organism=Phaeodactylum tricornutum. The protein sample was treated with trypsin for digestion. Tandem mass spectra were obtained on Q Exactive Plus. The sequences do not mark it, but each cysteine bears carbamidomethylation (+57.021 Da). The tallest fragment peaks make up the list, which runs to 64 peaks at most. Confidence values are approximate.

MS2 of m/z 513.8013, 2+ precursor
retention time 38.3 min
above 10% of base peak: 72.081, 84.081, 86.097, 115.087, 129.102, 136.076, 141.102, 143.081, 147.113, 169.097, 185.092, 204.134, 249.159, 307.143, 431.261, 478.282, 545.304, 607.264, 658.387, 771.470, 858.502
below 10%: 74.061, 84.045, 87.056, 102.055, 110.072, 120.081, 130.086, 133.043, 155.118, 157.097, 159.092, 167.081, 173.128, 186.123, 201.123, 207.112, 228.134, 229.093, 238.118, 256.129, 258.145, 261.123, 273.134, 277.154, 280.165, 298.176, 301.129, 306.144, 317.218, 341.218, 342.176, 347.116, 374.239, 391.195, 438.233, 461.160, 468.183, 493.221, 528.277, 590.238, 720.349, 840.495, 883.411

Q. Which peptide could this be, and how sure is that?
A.
1) APSLLNGGLGK 99%

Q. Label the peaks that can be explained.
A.
| m/z | ion |
|---|---|
| 86.097 | L/I immonium |
| 141.102 | a2 |
| 858.502 | y9 |
| 658.387 | y7 |
| 169.097 | b2 |
| 478.282 | y10^2 |
| 545.304 | y6 |
| 129.102 | y1-H2O |
| 185.092 | internal PS |
| 204.134 | y2 |
| 147.113 | y1 |
| 771.470 | y8 |
| 84.081 | K-NH3 immonium |
| 431.261 | y5 |
| 256.129 | b3 |
| 173.128 | internal SL-CO |
| 130.086 | y1-NH3 |
| 157.097 | internal PS-CO |
| 238.118 | b3-H2O |
| 298.176 | internal PSL |
| 280.165 | internal PSL-H2O |
| 167.081 | internal PS-H2O |
| 201.123 | internal SL |
| 317.218 | y3 |
| 374.239 | y4 |
| 341.218 | internal LLN |
| 229.093 | internal NGG |
| 528.277 | y6-NH3 |
| 228.134 | a3 |
| 186.123 | y2-H2O |
| 87.056 | N immonium |
| 342.176 | internal LNGG |
| 840.495 | y9-H2O |
Probable co-eluting peptide: AAYLNWCK, 2+, precursor 513.25. Ions: b2 143.081, b3 306.144, y2 307.143, y3 493.221, y4 607.264, y5 720.349, y6 883.411